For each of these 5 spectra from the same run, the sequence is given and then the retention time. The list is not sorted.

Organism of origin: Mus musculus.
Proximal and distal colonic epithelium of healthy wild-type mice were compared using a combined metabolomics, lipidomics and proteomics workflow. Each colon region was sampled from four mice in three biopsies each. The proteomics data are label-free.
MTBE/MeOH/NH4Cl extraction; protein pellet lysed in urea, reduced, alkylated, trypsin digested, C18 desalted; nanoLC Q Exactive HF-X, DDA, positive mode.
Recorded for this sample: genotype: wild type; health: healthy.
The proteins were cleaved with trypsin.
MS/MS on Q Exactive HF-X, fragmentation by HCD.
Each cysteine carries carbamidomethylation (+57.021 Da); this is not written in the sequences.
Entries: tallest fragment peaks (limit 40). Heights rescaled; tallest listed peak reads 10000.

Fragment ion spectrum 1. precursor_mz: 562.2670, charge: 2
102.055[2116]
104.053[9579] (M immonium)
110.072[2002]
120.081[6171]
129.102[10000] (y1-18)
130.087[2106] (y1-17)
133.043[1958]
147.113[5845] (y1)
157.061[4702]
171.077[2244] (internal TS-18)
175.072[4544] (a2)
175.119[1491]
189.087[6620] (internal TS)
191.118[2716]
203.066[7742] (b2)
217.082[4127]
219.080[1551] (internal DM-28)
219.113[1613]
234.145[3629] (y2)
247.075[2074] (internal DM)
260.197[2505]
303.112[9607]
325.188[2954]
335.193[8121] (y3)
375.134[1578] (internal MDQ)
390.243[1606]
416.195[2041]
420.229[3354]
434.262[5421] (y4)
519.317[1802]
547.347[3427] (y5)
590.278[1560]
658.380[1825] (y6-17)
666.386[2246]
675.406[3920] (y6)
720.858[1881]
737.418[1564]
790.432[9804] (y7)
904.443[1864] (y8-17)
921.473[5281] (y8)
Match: SDMDQIVTSK - very high
Retention time: 49.7 min

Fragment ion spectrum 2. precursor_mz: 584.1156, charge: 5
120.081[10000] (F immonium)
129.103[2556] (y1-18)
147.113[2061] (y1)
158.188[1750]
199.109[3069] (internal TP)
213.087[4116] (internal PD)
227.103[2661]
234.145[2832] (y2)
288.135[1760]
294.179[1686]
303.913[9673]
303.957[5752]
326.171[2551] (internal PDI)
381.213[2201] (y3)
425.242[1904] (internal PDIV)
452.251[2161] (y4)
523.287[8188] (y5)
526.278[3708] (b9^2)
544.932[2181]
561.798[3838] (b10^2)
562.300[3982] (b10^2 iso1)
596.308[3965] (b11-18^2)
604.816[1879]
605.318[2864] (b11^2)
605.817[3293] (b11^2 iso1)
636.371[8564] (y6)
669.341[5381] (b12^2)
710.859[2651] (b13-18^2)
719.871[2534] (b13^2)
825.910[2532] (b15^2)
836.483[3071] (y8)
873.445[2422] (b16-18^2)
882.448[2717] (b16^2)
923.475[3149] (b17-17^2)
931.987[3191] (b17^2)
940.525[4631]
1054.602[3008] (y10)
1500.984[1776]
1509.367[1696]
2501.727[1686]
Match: KRGIHCAIDASQTPDIVFASILAAFSK - very high
Retention time: 120.8 min

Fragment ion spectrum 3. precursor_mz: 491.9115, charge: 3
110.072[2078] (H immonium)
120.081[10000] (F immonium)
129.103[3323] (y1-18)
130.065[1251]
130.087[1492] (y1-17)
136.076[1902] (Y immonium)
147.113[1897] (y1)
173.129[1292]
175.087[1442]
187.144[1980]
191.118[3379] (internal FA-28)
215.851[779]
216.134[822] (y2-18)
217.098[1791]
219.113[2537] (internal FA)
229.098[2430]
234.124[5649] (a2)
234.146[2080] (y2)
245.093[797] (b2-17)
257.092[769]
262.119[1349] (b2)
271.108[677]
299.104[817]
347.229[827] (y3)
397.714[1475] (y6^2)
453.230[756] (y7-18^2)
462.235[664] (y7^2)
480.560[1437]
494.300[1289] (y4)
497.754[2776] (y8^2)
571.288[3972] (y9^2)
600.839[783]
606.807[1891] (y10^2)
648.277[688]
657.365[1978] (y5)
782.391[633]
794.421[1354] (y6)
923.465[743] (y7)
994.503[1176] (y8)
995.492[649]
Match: NFAFAEHYFLSK - very high
Retention time: 86.7 min

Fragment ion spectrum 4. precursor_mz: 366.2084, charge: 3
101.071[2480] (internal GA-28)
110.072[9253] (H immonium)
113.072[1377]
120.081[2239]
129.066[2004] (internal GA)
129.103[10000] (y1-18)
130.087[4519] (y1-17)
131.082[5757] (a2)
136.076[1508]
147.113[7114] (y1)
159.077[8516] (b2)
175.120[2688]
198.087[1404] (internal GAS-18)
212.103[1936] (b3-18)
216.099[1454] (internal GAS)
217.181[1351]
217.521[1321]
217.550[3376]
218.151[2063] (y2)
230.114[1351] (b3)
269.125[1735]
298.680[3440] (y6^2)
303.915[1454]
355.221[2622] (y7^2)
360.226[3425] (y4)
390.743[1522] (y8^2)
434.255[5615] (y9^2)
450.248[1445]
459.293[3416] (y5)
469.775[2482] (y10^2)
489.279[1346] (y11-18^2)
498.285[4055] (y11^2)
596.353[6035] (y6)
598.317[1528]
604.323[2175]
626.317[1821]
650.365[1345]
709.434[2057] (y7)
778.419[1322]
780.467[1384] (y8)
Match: TGASALHVAAAK - very high
Retention time: 35.2 min

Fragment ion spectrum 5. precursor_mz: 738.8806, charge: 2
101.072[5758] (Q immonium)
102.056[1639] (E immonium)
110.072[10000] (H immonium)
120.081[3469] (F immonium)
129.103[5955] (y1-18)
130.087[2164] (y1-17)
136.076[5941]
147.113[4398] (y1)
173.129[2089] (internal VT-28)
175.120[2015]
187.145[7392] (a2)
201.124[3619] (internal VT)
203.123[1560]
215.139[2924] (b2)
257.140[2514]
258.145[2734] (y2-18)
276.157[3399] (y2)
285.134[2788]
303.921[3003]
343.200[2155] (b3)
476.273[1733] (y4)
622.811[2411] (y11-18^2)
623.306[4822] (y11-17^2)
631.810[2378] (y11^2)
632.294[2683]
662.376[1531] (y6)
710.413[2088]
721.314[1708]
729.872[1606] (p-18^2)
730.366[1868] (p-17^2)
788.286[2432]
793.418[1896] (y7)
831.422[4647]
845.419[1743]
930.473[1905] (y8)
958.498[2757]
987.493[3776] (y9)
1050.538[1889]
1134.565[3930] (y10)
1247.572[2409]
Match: TLQFGHMSVTVEK - very high
Retention time: 70.2 min